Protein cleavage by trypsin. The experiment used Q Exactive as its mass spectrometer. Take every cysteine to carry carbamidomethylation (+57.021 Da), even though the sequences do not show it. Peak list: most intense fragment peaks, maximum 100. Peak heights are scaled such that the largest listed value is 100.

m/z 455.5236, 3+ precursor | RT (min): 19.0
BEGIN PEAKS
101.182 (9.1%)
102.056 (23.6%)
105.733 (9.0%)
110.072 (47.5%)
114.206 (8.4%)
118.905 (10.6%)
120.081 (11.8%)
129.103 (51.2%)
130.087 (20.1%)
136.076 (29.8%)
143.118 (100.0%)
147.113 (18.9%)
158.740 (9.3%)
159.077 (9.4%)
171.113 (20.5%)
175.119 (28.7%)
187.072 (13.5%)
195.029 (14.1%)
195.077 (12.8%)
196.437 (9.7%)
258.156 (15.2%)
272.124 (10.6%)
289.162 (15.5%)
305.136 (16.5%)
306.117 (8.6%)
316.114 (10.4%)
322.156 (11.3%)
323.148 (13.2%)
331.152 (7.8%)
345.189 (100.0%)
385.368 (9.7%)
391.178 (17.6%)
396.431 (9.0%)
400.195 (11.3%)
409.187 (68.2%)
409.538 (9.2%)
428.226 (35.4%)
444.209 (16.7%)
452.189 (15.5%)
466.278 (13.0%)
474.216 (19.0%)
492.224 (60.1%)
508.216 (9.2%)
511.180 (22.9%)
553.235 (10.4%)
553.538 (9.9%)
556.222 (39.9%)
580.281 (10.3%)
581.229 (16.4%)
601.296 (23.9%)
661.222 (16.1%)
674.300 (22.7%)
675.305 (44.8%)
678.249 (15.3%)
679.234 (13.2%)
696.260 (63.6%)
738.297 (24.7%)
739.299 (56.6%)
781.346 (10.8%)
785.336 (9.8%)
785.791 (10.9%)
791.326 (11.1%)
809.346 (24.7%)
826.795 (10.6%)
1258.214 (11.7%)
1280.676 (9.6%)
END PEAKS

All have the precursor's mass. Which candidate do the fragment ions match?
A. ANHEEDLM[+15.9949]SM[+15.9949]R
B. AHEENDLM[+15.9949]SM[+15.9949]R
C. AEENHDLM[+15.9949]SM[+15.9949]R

A, which is ANHEEDLM[+15.9949]SM[+15.9949]R.

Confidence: 99%
What each peak is:
m/z 175.119: y1
m/z 322.156: y2
m/z 409.187: y3
m/z 556.222: y4
m/z 323.148: b3
m/z 452.189: b4
m/z 581.229: b5
m/z 696.260: b6
m/z 809.346: b7
m/z 258.156: y2-CH4SO
m/z 345.189: y3-CH4SO
m/z 391.178: y3-H2O
m/z 492.224: y4-CH4SO
m/z 305.136: b3-H2O
m/z 306.117: b3-NH3
m/z 678.249: b6-H2O
m/z 679.234: b6-NH3
m/z 791.326: b7-H2O
m/z 553.235: a5
m/z 781.346: a7
m/z 511.180: int HEED
m/z 102.056: imm(E)
m/z 110.072: imm(H)